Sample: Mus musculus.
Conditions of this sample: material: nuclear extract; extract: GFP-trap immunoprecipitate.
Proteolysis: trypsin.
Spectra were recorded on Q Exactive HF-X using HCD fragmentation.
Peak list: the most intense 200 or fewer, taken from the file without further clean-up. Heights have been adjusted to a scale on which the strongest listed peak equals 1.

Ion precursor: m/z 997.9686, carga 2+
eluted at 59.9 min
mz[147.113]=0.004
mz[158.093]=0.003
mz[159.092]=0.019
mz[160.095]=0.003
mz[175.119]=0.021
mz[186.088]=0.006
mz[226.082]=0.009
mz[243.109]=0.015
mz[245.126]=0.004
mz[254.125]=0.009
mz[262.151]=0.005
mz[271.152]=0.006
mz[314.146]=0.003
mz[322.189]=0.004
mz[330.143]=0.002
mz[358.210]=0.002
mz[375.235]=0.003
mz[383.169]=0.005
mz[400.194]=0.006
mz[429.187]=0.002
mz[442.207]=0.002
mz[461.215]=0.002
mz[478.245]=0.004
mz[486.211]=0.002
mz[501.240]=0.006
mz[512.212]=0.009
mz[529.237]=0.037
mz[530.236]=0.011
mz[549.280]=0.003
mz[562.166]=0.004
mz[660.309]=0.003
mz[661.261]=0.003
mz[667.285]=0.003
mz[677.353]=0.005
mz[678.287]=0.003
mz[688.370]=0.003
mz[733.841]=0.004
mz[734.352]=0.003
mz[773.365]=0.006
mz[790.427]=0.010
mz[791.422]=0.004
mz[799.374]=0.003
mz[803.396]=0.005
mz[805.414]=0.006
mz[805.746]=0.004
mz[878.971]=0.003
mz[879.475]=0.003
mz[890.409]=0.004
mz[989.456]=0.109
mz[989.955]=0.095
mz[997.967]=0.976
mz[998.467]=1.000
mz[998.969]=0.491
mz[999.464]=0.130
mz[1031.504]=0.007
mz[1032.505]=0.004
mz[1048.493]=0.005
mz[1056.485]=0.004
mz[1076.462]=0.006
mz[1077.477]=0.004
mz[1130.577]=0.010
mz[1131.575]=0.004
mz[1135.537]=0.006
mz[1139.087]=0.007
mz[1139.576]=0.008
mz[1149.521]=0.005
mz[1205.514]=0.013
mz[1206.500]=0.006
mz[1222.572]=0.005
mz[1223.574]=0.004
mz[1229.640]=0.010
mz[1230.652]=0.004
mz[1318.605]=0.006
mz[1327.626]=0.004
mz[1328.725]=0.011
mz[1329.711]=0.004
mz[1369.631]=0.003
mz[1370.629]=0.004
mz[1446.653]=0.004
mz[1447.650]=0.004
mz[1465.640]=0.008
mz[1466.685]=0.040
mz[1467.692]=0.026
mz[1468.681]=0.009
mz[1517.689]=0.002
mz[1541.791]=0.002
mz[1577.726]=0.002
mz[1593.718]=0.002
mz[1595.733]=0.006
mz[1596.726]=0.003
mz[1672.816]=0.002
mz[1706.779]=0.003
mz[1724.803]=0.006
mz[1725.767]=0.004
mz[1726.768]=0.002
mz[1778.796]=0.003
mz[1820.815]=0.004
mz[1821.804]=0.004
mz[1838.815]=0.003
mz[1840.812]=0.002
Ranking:
1. NREEPFSSEEIQACLSR (very high, 99%)
Modifications: none; Molecular formula: C82H131N25O31S; Theoretical neutral mass: 1993.9164 Da; Mass error: +3.2 ppm; Source protein: DNA replication licensing factor MCM3 (Mcm3, P25206); Precursor neutral mass: 1993.923 Da; Residues whose order the peaks leave open: N1-R2
Peaks accounted for: 998.467 = parent^2 M+1 | 997.967 = parent^2 | 998.969 = parent^2 M+2 | 999.464 = parent^2 M+3 | 989.456 = parent-NH3^2 | 989.955 = parent-NH3^2 M+1 | 1466.685 = y13 | 529.237 = b4 | 1467.692 = y13 M+1 | 175.119 = y1 | 1205.514 = b10 | 530.236 = b4 M+1 | 790.427 = y7 | 254.125 = b2-NH3 | 512.212 = b4-NH3 | 1318.605 = b11 | 271.152 = b2 | 400.194 = b3 | 501.240 = a4 | 1595.733 = y14 | 1724.803 = y15 | 1076.462 = b9 | 1135.537 = y10 | 773.365 = b6 | 1222.572 = y11 | 677.353 = y6 | 383.169 = b3-NH3 | 1048.493 = y9 | 262.151 = y2 | 245.126 = y2-NH3 | 1446.653 = b12 | 478.245 = y4 | 1223.574 = y11 M+1 | 733.841 = y13^2 | 1821.804 = b16 M+1 | 1820.815 = b16 | 1370.629 = y12 M+1 | 1447.650 = b12 M+1 | 549.280 = y5 | 1596.726 = y14 M+1 | 660.309 = y6-NH3 | 1369.631 = y12 | 158.093 = y1-NH3 | 375.235 = y3 | 1706.779 = y15-H2O | 358.210 = y3-NH3 | 1517.689 = b13 | 1577.726 = y14-H2O | 461.215 = y4-NH3